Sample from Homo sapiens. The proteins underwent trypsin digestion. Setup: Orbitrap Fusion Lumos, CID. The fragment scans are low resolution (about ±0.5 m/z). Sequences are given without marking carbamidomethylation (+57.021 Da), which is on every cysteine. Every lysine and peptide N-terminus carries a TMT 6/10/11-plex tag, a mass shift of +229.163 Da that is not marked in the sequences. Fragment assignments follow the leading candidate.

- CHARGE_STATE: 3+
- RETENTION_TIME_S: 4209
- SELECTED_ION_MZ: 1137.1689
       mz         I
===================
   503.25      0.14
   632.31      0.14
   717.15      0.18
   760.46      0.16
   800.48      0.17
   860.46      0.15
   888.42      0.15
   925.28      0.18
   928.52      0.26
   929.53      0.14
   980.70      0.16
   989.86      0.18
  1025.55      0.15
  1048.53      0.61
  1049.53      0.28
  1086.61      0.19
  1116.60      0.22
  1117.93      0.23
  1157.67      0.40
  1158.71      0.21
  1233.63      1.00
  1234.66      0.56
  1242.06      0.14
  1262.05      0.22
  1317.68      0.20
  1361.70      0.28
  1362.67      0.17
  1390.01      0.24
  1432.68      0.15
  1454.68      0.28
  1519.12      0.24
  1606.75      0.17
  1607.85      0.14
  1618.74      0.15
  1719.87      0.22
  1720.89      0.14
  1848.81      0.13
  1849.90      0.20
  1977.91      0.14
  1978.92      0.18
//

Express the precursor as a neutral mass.
That works out to 3408.485 Da: (m/z − 1.00728) × 3.

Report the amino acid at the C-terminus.
R, arginine.

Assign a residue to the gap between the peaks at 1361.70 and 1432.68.
The spacing of 70.98 matches alanine (A), whose residue mass is 71.04.

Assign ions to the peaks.
m/z 503.25: y4
m/z 632.31: y5
m/z 760.46: y6
m/z 888.42: y7
m/z 1048.53: y8
m/z 1233.63: y10
m/z 1361.70: y11
m/z 1432.68: y12
m/z 717.15: y12++
m/z 800.48: b6
m/z 928.52: b7
m/z 1086.61: b9
m/z 1157.67: b10
m/z 1317.68: b11
m/z 1606.75: b13
m/z 1719.87: b14
m/z 860.46: b14++
m/z 1848.81: b15
m/z 925.28: b15++
m/z 1977.91: b16
m/z 989.86: b16++
m/z 1390.01: b23++
m/z 1519.12: b25++
m/z 980.70: b16-H2O++
m/z 1117.93: b19++ or y18-H2O++
m/z 929.53: b7 isotope
m/z 1049.53: y8 isotope
m/z 1158.71: b10 isotope
m/z 1234.66: y10 isotope
m/z 1362.67: y11 isotope
m/z 1607.85: b13 isotope
m/z 1720.89: b14 isotope
m/z 1978.92: b16 isotope

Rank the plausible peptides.
SLSGPEQGTACCELEEAQGQCQQEEAQR
Probability: 99%

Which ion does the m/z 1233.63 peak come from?
Peak m/z 1233.63 -> y10: the last 10 residues (GQCQQEEAQR), charge 1+.

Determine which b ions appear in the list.
b6, b7, b9, b10, b11, b13, b14, b15, b16, b23 and b25.

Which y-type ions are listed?
y4, y5, y6, y7, y8, y10, y11 and y12.